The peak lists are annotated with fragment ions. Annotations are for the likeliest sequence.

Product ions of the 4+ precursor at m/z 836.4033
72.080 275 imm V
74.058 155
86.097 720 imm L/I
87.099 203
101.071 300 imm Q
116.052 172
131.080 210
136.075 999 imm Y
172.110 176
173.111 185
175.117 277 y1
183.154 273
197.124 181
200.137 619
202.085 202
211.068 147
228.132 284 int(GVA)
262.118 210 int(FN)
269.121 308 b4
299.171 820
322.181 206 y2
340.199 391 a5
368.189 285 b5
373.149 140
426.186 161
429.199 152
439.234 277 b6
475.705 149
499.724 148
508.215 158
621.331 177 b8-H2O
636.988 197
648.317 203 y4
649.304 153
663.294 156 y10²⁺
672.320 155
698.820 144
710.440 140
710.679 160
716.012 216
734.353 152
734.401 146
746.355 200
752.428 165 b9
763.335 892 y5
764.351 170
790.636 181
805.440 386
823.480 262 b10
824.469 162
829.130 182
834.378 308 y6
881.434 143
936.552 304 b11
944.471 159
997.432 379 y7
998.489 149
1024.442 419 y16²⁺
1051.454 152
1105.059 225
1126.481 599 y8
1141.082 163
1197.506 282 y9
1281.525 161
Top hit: GGPGVASILAIGTSNPSNYFNQAEYADYYFR
Confidence: 99%
Formula: C152H216N38O48; Matched intensity: 52%; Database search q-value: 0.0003; Observed mass: 3341.584 Da; Order not shown by the fragments: G1-G4, S7-L9, G12-N15, P16-N21

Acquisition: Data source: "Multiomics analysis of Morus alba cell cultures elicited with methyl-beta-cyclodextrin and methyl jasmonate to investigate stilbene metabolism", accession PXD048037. Sampled organism(s): Morus alba. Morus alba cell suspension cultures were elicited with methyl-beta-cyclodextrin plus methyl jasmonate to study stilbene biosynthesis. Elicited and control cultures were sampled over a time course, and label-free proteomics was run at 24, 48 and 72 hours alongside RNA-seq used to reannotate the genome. Proteolysis was carried out with trypsin. Instrument and fragmentation method: 6550 iFunnel Q-TOF LC/MS, CID.